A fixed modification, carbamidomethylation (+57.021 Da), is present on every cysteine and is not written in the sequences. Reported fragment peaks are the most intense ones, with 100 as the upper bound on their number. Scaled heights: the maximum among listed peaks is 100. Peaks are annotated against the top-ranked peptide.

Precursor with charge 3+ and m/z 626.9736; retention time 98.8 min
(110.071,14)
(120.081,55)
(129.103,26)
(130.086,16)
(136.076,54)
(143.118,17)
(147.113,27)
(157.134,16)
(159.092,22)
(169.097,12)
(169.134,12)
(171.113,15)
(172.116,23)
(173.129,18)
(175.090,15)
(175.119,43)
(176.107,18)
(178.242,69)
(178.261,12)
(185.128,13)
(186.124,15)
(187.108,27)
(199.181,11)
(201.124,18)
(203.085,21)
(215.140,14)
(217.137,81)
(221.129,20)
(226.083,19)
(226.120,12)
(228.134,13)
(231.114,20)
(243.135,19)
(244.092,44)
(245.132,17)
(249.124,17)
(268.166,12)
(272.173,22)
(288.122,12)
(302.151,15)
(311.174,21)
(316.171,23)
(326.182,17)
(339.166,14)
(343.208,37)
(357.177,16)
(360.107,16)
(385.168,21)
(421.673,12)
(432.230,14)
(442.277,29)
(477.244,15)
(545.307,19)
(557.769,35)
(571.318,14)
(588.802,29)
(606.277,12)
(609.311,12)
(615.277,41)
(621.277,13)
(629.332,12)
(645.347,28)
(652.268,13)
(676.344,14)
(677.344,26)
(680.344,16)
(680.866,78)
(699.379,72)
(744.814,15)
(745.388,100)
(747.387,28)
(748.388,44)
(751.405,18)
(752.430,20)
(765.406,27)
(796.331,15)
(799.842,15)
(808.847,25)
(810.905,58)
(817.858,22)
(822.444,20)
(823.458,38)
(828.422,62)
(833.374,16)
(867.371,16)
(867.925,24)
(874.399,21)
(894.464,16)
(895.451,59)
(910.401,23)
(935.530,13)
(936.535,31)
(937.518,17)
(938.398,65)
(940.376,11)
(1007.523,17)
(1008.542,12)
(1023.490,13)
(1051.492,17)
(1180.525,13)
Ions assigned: none
Candidate: unidentified
Neutral mass: 1877.899 Da

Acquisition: Species sampled: Moorella thermoacetica ATCC 39073. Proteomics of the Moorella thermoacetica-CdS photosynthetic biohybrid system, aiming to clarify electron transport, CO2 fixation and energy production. Experimental condition: strain: ATCC 39073. Peptides were generated by digestion with trypsin. Which instrument and fragmentation? Orbitrap Fusion Lumos and HCD.